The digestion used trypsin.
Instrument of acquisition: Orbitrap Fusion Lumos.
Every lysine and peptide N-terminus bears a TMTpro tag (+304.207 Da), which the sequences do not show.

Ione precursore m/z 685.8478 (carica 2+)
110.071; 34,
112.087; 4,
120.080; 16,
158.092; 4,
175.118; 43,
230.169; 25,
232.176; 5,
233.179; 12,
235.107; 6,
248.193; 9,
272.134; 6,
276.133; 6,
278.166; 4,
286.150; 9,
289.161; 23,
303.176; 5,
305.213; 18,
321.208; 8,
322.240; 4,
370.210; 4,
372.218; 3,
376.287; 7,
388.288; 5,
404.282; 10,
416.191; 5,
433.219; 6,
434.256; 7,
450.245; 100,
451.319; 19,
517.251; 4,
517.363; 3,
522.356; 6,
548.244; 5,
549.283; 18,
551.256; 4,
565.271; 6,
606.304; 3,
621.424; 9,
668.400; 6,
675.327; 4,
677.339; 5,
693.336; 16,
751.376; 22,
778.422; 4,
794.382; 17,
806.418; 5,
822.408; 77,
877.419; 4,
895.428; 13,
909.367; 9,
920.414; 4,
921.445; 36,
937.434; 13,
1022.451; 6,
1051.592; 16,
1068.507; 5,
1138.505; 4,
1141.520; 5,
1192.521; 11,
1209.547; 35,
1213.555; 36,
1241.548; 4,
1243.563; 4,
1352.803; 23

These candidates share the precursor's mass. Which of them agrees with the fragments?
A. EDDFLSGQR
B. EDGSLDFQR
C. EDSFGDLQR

Candidate B, EDGSLDFQR.

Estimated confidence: 0.99
What each peak is:
| m/z | ion |
|---|---|
| 112.087 | imm(R-NH3) |
| 120.080 | imm(F) |
| 158.092 | y1-NH3+ |
| 175.118 | y1+ |
| 276.133 | internal-FQ |
| 286.150 | y2-NH3+ |
| 303.176 | y2+ |
| 305.213 | whole tag |
| 433.219 | y3-NH3+ |
| 434.256 | b1+ |
| 450.245 | y3+ |
| 548.244 | y4-NH3+ |
| 549.283 | b2+ |
| 565.271 | y4+ |
| 606.304 | b3+ |
| 675.327 | b4-H2O+ |
| 693.336 | b4+ |
| 778.422 | a5+ |
| 806.418 | b5+ |
| 822.408 | y7+ |
| 920.414 | y8-NH3+ |
| 921.445 | b6+ |
| 937.434 | y8+ |
| 1068.507 | b7+ |